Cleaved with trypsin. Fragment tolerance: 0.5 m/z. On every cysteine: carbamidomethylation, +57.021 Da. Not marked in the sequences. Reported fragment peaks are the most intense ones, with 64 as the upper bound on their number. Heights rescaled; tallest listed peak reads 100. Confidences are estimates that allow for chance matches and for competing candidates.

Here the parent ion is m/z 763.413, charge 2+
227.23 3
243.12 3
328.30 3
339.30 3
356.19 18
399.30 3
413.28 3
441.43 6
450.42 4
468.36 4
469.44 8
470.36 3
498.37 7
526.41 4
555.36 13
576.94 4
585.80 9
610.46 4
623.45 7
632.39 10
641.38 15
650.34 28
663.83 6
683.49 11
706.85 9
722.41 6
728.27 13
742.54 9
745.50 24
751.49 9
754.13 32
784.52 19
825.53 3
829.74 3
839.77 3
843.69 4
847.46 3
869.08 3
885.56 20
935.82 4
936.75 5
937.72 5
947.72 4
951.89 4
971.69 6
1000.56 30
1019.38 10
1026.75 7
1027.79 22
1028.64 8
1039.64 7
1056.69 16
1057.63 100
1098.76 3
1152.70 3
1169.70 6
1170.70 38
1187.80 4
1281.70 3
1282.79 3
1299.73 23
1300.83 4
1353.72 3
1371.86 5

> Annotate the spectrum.
mz,ion
339.30,y_3 +LAK[+8.0142]
468.36,y_4 +E
555.36,y_5 +S
683.49,y_6 +Q
784.52,y_7 +T
885.56,y_8 +T
1000.56,y_9 +D
1057.63,y_10 +G
1170.70,y_11 +I
585.80,y_11²⁺
1299.73,y_12 +E
650.34,y_12²⁺
706.85,y_13²⁺ +L
227.23,b_2 +LL
356.19,b_3 +E
469.44,b_4 +I
526.41,b_5 +G
641.38,b_6 +D
742.54,b_7 +T
971.69,b_9 +TQ
1187.80,b_11 +SE
1371.86,b_13 +LA
450.42,y_4-H2O
1039.64,y_10-H2O
1152.70,y_11-H2O
1281.70,y_12-H2O
623.45,b_6-H2O
825.53,b_8-H2O
1169.70,b_11-H2O
1353.72,b_13-H2O
328.30,a_3
441.43,a_4
498.37,a_5
754.13,prec-H2O²⁺
470.36,b_4 M+1

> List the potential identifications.
LLEIGDTTQSELAK[+8.0142]
Assignment confidence: 99%

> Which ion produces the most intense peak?
Peak at m/z 1057.63, assigned y_10: the last 10 residues (GDTTQSELAK), charge 1+.

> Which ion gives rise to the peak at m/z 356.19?
m/z 356.19 represents b_3, namely the first 3 residues (LLE), charge 1+.